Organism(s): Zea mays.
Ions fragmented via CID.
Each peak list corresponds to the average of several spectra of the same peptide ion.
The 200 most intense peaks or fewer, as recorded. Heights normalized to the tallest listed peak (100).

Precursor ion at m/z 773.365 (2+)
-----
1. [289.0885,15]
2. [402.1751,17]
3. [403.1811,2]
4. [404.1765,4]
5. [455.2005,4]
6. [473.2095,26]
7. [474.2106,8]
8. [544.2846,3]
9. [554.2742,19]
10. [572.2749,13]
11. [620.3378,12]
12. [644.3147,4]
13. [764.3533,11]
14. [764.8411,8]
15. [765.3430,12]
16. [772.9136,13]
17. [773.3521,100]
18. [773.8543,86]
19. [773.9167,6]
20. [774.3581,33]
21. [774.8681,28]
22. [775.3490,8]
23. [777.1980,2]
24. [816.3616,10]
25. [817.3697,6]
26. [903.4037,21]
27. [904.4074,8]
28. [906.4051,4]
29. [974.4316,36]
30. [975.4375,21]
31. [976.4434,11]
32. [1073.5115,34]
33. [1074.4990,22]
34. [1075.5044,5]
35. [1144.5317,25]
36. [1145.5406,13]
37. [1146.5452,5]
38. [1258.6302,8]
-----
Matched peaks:
* 554.2742 = y5
* 816.3616 = y7
* 903.4037 = y8
* 974.4316 = y9
* 1073.5115 = y10
* 1144.5317 = y11
* 289.0885 = b2
* 402.1751 = b3
* 473.2095 = b4
* 572.2749 = b5
* 455.2005 = b4-H2O
* 544.2846 = a5
* 764.3533 = p-H2O²⁺
* 764.8411 = p-NH3²⁺
* 773.3521 = p²⁺
* 403.1811 = b3 M+1
* 474.2106 = b4 M+1
* 765.3430 = p-NH3²⁺ M+1
* 773.8543 = p²⁺ M+1
* 774.3581 = p²⁺ M+2
* 774.8681 = p²⁺ M+3
* 817.3697 = y7 M+1
* 904.4074 = y8 M+1
* 975.4375 = y9 M+1
* 976.4434 = y9 M+2
* 1074.4990 = y10 M+1
* 1075.5044 = y10 M+2
* 1145.5406 = y11 M+1
* 1146.5452 = y11 M+2
Match: C(+57.02)QLAVASFDAHGNR
Match confidence: 99%
Mods: carbamidomethylation on C1; Chemical formula: C64H100N22O21S; Intensity explained: 91%; Bond coverage: 7 of 13; Order not fixed by the main ion series: C1-Q2, F8-D9, A10-R14